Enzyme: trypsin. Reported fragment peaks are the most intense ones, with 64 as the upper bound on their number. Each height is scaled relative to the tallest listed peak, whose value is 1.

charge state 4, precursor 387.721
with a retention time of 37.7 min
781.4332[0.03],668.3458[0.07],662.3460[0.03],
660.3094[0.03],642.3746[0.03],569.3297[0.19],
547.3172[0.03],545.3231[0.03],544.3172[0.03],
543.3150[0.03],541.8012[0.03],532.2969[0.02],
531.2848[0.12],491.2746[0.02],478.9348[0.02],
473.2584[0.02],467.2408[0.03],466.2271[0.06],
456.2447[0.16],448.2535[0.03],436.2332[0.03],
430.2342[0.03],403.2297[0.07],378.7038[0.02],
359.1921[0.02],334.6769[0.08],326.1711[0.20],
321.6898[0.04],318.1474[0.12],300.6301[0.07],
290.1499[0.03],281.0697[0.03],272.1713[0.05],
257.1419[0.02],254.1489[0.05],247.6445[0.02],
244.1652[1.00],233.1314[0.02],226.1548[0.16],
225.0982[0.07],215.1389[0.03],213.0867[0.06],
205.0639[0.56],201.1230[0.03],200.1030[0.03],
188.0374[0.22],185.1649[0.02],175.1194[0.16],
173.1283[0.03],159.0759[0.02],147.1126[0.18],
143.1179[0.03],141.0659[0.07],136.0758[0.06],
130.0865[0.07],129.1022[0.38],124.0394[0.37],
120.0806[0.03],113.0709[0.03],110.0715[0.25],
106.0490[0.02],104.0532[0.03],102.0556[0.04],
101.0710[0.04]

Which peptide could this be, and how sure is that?
LKSHTTVIHQLDR
Confidence: 0.99

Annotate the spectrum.
| m/z | ion |
|---|---|
| 101.07 | immonium Q |
| 110.07 | immonium H |
| 175.12 | y1+ |
| 257.14 | y4-H2O++ |
| 290.15 | y2+ |
| 326.17 | b6-NH3++ |
| 334.68 | y5++ |
| 403.23 | y3+ |
| 436.23 | y11+++ |
| 478.93 | y12+++ |
| 491.27 | y8++ |
| 531.28 | y4+ |
| 541.80 | y9++ |
| 668.35 | y5+ |
| 781.43 | y6+ |